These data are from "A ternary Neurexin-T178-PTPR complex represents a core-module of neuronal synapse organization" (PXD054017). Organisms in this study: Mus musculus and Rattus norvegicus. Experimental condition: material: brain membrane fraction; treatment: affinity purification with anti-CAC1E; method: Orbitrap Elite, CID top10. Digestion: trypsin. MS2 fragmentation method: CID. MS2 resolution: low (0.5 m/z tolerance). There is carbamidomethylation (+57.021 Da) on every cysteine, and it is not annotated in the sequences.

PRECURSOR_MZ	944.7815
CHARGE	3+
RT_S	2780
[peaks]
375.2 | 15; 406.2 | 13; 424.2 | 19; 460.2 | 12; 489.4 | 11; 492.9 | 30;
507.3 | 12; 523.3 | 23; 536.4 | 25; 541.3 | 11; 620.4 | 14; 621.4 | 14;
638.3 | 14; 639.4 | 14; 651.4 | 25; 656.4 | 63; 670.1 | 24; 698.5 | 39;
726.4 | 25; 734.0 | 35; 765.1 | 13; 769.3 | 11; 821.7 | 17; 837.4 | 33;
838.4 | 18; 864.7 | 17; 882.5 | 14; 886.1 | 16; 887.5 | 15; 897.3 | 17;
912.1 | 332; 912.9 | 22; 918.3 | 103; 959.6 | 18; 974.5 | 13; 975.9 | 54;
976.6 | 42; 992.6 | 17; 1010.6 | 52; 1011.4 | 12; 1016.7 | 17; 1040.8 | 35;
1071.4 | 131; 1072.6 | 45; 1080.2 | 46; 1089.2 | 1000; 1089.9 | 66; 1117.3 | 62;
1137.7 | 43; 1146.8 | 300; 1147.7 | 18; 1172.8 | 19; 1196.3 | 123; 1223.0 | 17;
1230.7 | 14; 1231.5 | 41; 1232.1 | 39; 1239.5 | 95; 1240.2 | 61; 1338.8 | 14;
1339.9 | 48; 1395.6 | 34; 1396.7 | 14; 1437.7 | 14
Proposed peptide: GPSLSVDPEGAPSTAAGPGLPHGEGSTACR
ID confidence: 99%
Theoretical neutral mass: 2831.3144 Da; Species: Mus musculus; Observed mass: 2831.323 Da; Residues whose order the peaks leave open: G1-P2, S3-L4, P8-E9, G10-A11, P12-A15, P18-L20, P21-H22, G23-E24, G25-R30
Fragment assignments: y23++ 1089.2; y19++ 912.1; y24++ 1146.8; y10+ 1071.4; y25++ 1196.3; y26++ 1239.5; b7+ 656.4; y21++ 975.9; b11+ 1010.6; y28++ 1339.9; y23-H2O++ 1080.2; y10+ isotope 1072.6; y24-H2O++ 1137.7; y14++ 698.5; y15++ 734.0; y14+ 1395.6; y8+ 837.4; y23+++ 726.4; y10++ 536.4; y6+ 651.4; y13++ 670.1; b6-H2O+ 523.3; y8+ isotope 838.4; y14+ isotope 1396.7; b16+ 1437.7; b11+ isotope 1011.4